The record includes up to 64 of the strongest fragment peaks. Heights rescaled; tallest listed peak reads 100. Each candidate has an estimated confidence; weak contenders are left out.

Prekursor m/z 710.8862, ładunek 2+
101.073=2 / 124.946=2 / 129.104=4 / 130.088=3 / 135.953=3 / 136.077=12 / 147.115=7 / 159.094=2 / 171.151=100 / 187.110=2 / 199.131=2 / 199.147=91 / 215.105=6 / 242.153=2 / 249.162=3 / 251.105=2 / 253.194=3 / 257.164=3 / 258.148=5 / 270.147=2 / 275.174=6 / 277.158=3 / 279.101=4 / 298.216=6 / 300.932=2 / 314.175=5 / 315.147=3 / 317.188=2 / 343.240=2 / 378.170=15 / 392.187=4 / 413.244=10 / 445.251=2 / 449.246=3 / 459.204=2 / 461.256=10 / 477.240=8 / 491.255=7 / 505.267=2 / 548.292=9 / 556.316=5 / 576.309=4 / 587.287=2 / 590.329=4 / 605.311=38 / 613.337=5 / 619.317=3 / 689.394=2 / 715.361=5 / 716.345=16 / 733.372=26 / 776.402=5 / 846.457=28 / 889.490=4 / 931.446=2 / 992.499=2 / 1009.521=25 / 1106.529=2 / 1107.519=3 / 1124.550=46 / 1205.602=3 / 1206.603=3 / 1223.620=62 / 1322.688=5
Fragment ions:
y1 +K: 147.115
y6: 556.316
y7 +G: 613.337
y8 +Y: 776.402
y9 +L: 889.490
y9^2+: 445.251
y1-18: 129.104
y1-17: 130.088
y2-17: 187.110
b3-18: 270.147
imm Y: 136.077
Sequence: LSSMILYGPPGTGK (90%)
Modifications: none
Chemical formula: C64H105N15O19S
Calculated monoisotopic mass: 1419.7432 Da
Error: +10.3 ppm
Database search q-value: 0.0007
Stretches of unproven order: L1-I5, P9-G13
Likely also present: VVVDYLQGSWQK, 2+, precursor 711.39. Ions: b2 199.147, y2 275.174, b3 298.216, b4 413.244, y3 461.256, y4 548.292, b5 576.309, y5 605.311, b6 689.394, y6 733.372, y7 846.457, y8 1009.521, y9 1124.550, y10 1223.620, y11 1322.688

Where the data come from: Conditions of this sample: material: bacterial cells; medium: meat simulation medium; time: exponential growth phase. Peptides were produced with trypsin as the protease. Precursors were fragmented using HCD; instrument: Q Exactive HF-X.